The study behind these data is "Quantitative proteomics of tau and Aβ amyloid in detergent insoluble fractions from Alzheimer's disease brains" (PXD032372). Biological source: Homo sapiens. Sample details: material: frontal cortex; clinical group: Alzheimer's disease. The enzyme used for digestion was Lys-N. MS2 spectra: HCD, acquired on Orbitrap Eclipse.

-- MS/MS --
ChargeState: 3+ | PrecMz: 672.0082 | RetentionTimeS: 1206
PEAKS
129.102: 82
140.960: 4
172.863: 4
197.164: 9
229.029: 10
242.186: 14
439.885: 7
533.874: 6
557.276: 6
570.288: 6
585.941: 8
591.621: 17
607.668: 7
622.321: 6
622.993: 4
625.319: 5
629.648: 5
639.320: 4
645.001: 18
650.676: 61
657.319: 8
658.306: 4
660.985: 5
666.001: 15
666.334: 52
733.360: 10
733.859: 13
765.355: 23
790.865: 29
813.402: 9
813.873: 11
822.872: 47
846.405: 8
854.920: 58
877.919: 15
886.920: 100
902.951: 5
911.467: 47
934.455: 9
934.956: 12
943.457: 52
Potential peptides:
- KLKDSEAELQRRHEQM[Oxidation] [very likely]
Mods: oxidation on M16
Elemental formula: C82H140N28O29S
Share of listed intensity explained: 66%
From protein: Septin-7 (SEPTIN7, Q16181)
Position in protein: 371-386
Annotated peaks: 242.186 -> b_2, 557.276 -> y_8++, 625.319 -> y_10-CH4SO++, 650.676 -> prec-CH4SO+++, 657.319 -> y_10++, 666.001 -> prec-H2O+++, 666.334 -> prec-NH3+++, 733.360 -> y_12-CH4SO++, 733.859 -> y_12-CH4SO++ M+1, 765.355 -> y_12++, 790.865 -> y_13-CH4SO++, 813.873 -> y_13-H2O++, 822.872 -> y_13++, 854.920 -> y_14-CH4SO++, 877.919 -> y_14-H2O++, 886.920 -> y_14++, 934.455 -> y_15-H2O++, 934.956 -> y_15-NH3++, 943.457 -> y_15++